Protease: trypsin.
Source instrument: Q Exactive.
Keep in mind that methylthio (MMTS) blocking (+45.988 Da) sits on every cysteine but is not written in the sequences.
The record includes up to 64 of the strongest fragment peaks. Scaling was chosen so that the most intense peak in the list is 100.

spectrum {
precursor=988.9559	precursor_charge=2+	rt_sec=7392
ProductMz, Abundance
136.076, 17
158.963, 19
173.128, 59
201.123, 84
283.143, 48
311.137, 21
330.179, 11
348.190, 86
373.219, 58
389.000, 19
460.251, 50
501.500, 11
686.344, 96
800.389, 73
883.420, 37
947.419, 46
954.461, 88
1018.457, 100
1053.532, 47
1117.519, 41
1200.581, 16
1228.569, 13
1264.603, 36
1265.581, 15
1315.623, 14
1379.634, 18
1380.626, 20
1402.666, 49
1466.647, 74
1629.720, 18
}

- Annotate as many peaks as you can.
  - y3, 373.219
- y4, 460.251
- y6, 686.344
- y7, 800.389
- y8, 947.419
- y9, 1018.457
- y10, 1117.519
- y11, 1264.603
- y12, 1379.634
- y13, 1466.647
- y14, 1629.720
- b2, 201.123
- b3, 348.190
- y8-CH4SO, 883.420
- y9-CH4SO, 954.461
- y10-CH4SO, 1053.532
- y12-CH4SO, 1315.623
- y13-CH4SO, 1402.666
- b3-H2O, 330.179
- a2, 173.128
- internal FY-CO, 283.143
- internal FY, 311.137
- immonium Y, 136.076
- y12 M+1, 1380.626

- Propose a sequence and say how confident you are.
  SIFYSDFVAM[Oxidation]NPESPTR
Estimated confidence: almost certain

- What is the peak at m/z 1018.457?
  What appears at m/z 1018.457 is y9, namely the last 9 residues (AMNPESPTR), charge 1+.

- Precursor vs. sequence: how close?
  Calculated m/z 988.9566 implies an error of -0.7 ppm.

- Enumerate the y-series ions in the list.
  y3, y4, y6, y7, y8, y9, y10, y11, y12, y13 and y14.